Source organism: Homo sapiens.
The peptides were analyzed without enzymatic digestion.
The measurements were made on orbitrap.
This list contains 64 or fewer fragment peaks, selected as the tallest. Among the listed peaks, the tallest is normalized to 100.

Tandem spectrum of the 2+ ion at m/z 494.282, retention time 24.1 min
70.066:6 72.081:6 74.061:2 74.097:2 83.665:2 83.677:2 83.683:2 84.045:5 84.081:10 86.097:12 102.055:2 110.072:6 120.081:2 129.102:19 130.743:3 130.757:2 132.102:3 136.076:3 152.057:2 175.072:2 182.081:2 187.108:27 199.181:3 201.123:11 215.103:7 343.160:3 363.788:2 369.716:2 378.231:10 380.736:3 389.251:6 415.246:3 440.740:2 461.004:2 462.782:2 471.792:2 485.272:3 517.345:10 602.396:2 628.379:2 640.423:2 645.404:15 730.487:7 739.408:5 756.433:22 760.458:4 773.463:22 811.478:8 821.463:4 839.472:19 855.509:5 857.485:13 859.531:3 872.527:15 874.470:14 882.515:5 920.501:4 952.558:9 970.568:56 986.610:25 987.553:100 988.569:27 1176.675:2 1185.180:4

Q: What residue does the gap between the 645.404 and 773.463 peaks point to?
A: Difference 128.059, in line with glutamine (Q) (residue mass 128.059).

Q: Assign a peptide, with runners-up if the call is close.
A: DVQQKRTL
Chance of being right: 99%

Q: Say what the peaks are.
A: 132.102 (y1), 389.251 (y3), 517.345 (y4), 645.404 (y5), 773.463 (y6), 872.527 (y7), 215.103 (b2), 343.160 (b3), 628.379 (y5-NH3), 756.433 (y6-NH3), 378.231 (y6-H2O²⁺), 855.509 (y7-NH3), 187.108 (a2), 485.272 (p-H2O²⁺), 987.553 (p), 72.081 (immonium V), 74.061 (immonium T), 84.045 (immonium Q-NH3), 84.081 (immonium K-NH3), 86.097 (immonium L/I)

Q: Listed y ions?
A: y1, y3, y4, y5, y6 and y7.

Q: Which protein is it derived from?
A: Coatomer subunit alpha (COPA, P53621), residues 476 to 483.